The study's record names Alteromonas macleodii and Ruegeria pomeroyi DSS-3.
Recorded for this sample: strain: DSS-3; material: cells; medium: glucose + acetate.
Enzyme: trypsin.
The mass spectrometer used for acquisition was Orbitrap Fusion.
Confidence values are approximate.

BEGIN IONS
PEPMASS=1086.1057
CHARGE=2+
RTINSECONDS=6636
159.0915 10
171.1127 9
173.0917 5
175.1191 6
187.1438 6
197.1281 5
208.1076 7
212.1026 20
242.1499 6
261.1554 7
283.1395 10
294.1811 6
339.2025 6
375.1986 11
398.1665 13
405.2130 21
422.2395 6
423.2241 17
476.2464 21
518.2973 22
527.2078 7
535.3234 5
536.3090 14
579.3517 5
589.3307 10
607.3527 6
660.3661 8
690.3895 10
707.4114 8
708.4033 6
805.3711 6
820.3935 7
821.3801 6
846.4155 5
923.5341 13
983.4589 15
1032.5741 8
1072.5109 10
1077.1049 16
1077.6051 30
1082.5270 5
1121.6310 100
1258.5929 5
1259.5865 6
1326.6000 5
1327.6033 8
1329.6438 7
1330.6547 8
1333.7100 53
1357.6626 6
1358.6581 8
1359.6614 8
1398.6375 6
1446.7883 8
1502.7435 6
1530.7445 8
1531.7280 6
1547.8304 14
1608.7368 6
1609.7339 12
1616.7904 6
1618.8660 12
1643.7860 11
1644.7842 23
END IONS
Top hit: QPLTLATLPDPTPGPGEVVLR
ID confidence: good, 90%
Molecular formula: C98H163N25O30; Monoisotopic mass: 2170.1998 Da; Error: -1.3 ppm; Matched intensity: 48%; Bonds covered: 8 of 20; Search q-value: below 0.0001; Protein match: Alcohol dehydrogenase, zinc-containing (SPO1889, Q5LS79); Location: 11-31; Precursor neutral mass: 2170.197 Da
Annotated peaks:
173.0917 int. AT
175.1191 y1
208.1076 b2-H2O
212.1026 int. GPG
339.2025 b3
422.2395 b4-H2O
423.2241 b4-NH3
535.3234 b5-H2O
536.3090 b5-NH3
607.3527 b6-NH3
707.4114 b7-H2O
708.4033 b7-NH3
923.5341 y9
1032.5741 b10-H2O
1077.1049 precursor-H2O++
1077.6051 precursor-NH3++
1121.6310 y11
1333.7100 y13
1446.7883 y14
1547.8304 y15
1618.8660 y16
Probably mixed in: LGATTMDRPEWVTANPNADEVYC[Carbamidomethyl]ALTNNK (3+), giving b2 171.1127, b3 242.1499, y2 261.1554, y3 375.1986, y4 476.2464, y5 589.3307, y6 660.3661, y7 820.3935, b8 846.4155, y8 983.4589, b10 1072.5109, y9 1082.5270, b11 1258.5929, y11 1326.6000, b12 1357.6626, y14 1608.7368, b15 1643.7860